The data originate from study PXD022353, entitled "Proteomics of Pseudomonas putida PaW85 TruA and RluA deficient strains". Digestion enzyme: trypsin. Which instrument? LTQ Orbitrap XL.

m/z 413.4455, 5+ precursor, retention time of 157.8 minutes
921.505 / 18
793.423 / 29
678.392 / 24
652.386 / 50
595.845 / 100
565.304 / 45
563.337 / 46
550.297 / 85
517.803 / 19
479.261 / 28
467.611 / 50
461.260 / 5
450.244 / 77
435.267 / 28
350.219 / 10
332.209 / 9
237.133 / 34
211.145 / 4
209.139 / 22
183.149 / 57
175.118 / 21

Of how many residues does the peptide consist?
18 residues long.

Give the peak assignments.
ion	m/z
y1 +R	175.12
y3 +FI	435.27
y5 +DK	678.39
y6 +D	793.42
y7 +K	921.51
y7^2+	461.26
y8^2+ +I	517.80
y10^2+ +GV	595.85
y11^2+ +L	652.39
y12^3+ +P	467.61
b2 +HV	237.13
b3 +I	350.22
b4 +E	479.26
b5 +A	550.30
b3-H2O	332.21
a2	209.14
internal LP-CO	183.15
internal LP	211.15

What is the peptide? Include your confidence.
HVIEALPLGVIKDDKFIR (firm)